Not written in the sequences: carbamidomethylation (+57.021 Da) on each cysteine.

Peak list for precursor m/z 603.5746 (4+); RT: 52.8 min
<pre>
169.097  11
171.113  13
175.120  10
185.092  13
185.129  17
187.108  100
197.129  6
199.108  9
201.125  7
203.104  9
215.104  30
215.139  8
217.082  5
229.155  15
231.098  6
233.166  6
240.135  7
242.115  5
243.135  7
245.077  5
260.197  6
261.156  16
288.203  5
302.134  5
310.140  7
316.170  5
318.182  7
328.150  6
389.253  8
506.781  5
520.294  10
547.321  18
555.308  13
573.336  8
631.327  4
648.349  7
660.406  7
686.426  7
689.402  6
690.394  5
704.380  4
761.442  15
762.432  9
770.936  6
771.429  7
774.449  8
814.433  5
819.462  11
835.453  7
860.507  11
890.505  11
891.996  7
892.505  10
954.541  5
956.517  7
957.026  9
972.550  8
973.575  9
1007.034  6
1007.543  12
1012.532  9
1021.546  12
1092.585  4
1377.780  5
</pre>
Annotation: [(261.156, "y2 +NK"), (389.253, "y3 +K"), (520.294, "y4 +M"), (648.349, "y5 +Q"), (761.442, "y6 +L"), (860.507, "y7 +V"), (973.575, "y8 +L"), (1377.780, "y11 +FEK"), (689.402, "y11++"), (770.936, "y12++ +Y"), (835.453, "y13++ +E"), (891.996, "y14++ +L"), (956.517, "y15++ +E"), (1007.034, "y16++ +T"), (215.104, "b2 +DV"), (302.134, "b3 +S"), (631.327, "y5-NH3"), (316.170, "y5-NH3++"), (762.432, "y12-NH3++"), (187.108, "a2"), (185.092, "int. SP"), (199.108, "int. PT"), (203.104, "int. TE-CO"), (215.139, "int. EL-CO"), (231.098, "int. TE"), (243.135, "int. EL"), (310.140, "int. PTE-H2O"), (328.150, "int. PTE"), (892.505, "y14++ isotope"), (957.026, "y15++ isotope"), (1007.543, "y16++ isotope")]
Assignment: DVSPTELEYFEKLVLQMKNK
Reliability: near certain, 99%
Modified residues: none | Theoretical neutral mass: 2410.2454 Da | Precursor mass error: +9.9 ppm | Backbone bonds with an ion: 15 of 19 | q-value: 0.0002 | Neutral mass: 2410.269 Da
Probably mixed in: LGFLTFCPTNLGTTIR, charge 3, m/z 604.33; its peaks: b2 171.113, y1 175.120, y2 288.203, b3 318.182, y5 547.321, y6 660.406, y7 774.449, y9 972.550

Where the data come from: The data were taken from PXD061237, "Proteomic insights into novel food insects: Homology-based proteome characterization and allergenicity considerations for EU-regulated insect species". Recorded for this sample: material: dried whole insect powder. Proteins were cut into peptides with trypsin. The instrument in this experiment was Q Exactive HF.